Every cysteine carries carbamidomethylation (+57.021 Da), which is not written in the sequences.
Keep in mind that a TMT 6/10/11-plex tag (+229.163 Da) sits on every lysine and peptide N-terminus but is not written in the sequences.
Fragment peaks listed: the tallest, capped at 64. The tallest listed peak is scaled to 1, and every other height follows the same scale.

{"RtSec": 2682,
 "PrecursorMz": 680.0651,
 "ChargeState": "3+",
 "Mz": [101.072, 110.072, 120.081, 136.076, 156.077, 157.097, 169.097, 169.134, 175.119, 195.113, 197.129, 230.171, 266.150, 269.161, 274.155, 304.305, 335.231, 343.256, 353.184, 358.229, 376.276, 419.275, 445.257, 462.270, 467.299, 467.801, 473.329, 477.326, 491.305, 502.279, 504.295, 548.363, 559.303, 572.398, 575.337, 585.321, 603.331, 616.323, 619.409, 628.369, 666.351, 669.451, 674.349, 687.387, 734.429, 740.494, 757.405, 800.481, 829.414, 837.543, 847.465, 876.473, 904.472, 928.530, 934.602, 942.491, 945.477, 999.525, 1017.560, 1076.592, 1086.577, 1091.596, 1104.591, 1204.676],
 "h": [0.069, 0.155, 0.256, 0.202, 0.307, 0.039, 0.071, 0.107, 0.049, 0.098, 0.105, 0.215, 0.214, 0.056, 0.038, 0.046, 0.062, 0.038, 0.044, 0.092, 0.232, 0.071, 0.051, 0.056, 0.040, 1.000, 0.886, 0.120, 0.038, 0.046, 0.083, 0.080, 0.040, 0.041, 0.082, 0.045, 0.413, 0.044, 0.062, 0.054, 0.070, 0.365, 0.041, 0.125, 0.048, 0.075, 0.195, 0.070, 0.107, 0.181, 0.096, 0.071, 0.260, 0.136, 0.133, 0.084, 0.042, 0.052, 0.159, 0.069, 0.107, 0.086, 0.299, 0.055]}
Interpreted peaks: 376.276 = y1; 473.329 = y2; 572.398 = y3; 669.451 = y4; 335.231 = y4^2; 740.494 = y5; 837.543 = y6; 419.275 = y6^2; 934.602 = y7; 467.801 = y7^2; 358.229 = b1; 445.257 = b2; 502.279 = b3; 603.331 = b4; 757.405 = b6; 904.472 = b7; 1017.560 = b8; 1104.591 = b9; 585.321 = b4-H2O; 1086.577 = b9-H2O; 575.337 = a4; 876.473 = a7; 1076.592 = a9; 169.097 = PA internal; 169.134 = PV-CO internal; 195.113 = PP internal; 197.129 = PV internal; 266.150 = PPA internal; 353.184 = SPPA internal; 462.270 = PPAPV internal; 101.072 = Q immonium; 120.081 = F immonium; 230.171 = tag ion
Peptide call: QSGTPGFLSPPAPVPK (99%)
Modifications: only the fixed ones
Calculated monoisotopic mass: 2037.1665 Da
Error: +3.4 ppm
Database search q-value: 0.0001
Residues the ladder does not order: P5-G6

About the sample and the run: organism=Rattus norvegicus. Sample details: material: adenohypophysis; multiplexed conditions: negative control and GnRH (gonadorelin) treated. The proteins had been digested by trypsin. Data were collected with HCD fragmentation on Q Exactive HF.